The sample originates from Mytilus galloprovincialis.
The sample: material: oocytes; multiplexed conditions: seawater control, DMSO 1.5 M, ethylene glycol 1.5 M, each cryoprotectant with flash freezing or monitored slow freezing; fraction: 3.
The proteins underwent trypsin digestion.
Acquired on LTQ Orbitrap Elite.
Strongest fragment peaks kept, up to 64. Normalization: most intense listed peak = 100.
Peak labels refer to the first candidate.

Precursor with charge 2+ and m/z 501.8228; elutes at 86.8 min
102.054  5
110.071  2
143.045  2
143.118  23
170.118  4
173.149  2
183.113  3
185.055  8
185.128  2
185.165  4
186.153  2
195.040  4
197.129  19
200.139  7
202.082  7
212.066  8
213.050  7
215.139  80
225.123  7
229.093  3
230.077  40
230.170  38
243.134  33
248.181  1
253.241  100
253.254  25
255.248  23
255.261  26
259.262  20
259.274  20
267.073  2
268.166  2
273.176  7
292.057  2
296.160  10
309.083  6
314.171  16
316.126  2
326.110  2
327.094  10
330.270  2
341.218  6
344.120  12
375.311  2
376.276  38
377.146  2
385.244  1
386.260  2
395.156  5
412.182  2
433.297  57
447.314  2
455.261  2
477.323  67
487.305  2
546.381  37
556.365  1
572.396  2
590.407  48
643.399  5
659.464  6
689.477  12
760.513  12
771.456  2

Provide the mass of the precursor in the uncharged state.
Mass (neutral) 1001.631 Da, computed as (m/z − 1.00728) × 2.

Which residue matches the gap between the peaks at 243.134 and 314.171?
Difference 71.037, in line with alanine (A) (residue mass 71.037).

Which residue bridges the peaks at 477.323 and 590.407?
The residue matching the gap of 113.084 is leucine or isoleucine (L/I), residue mass 113.084.

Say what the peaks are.
376.28 = y1 +K(+229.16); 477.32 = y2 +T; 590.41 = y3 +I; 689.48 = y4 +V; 760.51 = y5 +A; 243.13 = b2 +EI; 314.17 = b3 +A; 572.40 = y3-18; 225.12 = b2-18; 296.16 = b3-18; 102.05 = a1; 215.14 = a2; 385.24 = internal AVIT; 230.17 = tag ion

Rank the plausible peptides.
EIAVITK(+229.16)
How sure: 0.99
Other candidates: -

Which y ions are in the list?
y1, y2, y3, y4 and y5.

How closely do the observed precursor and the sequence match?
The error is -1.3 ppm, given a calculated m/z of 501.8235.

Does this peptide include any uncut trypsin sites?
Zero.

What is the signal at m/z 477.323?
Assignment for m/z 477.323: y2, i.e. the last 2 residues (TK), charge 1+.